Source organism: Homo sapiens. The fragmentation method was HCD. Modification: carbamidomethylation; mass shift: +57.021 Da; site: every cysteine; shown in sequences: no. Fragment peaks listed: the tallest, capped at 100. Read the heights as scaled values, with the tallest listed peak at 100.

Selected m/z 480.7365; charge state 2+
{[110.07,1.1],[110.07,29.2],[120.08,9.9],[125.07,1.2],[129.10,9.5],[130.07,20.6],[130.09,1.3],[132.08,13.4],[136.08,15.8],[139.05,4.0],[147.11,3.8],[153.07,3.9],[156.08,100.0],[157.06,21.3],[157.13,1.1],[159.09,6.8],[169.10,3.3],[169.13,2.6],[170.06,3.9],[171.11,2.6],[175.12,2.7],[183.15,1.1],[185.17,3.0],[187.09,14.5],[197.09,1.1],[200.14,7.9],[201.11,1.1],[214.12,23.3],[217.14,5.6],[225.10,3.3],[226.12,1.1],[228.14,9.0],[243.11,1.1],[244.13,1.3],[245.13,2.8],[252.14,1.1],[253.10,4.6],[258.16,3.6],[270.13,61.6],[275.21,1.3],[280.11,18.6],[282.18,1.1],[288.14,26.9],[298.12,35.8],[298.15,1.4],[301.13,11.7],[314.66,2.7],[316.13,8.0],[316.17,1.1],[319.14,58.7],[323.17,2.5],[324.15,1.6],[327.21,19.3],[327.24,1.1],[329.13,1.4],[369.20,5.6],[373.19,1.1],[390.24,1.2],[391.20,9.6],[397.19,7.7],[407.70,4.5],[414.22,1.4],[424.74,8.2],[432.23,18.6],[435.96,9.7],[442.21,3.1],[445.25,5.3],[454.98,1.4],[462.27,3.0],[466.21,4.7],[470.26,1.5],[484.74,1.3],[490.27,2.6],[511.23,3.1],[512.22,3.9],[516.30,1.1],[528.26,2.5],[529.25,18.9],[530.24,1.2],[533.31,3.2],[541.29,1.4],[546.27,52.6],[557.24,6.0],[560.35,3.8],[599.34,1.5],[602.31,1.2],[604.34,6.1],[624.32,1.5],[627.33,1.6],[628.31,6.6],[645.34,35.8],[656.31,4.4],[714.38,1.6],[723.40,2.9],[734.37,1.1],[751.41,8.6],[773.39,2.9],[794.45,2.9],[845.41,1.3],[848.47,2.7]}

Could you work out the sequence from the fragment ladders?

The precursor m/z of 480.7365 at charge 2+ translates to a neutral mass of 959.458 Da.

From a start of water plus a proton (19.018), the y ions read from the C-terminal end:
y1 156.08: +137.06 = H
y2 319.14: +163.06 = Y
y3 432.23: +113.09 = L/I
y4 546.27: +114.04 = N
y5 645.34: +99.07 = V
Taking the last y ion from MH+ leaves 315.13 = maybe E + W; order not shown

The b series is read from the N-terminus and starts from a proton (1.007):
b2 316.13: +315.12 = maybe E + W; order not shown
b4 529.25: +213.12 = maybe G + R, or N + V; order not shown
Mass difference, last b ion to MH+ minus H2O: 413.21 = a gap, not read here

Reading, N- to C-terminus: [gap 315.12]VNLYH (unresolved stretches are given as masses). Read L as L or I.

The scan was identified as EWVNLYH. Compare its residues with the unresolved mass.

315.12 = EW (calculated 315.122)
The whole peptide comes to 959.450 Da, against 959.458 measured.

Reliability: almost certain
Assignments:
110.07  immonium H
136.08  immonium Y
156.08  y1
159.09  immonium W
200.14  int. NL-CO
214.12  int. VN
228.14  int. NL
288.14  a2
298.12  b2-H2O
301.13  y2-H2O
314.66  y5-NH3++
316.13  b2
319.14  y2
323.17  y5++
327.21  int. VNL
391.20  int. NLY
397.19  b3-H2O
407.70  y6-NH3++
414.22  y3-H2O
432.23  y3
490.27  int. VNLY
511.23  b4-H2O
512.22  b4-NH3
528.26  y4-H2O
529.25  b4
546.27  y4
624.32  b5-H2O
628.31  y5-NH3
645.34  y5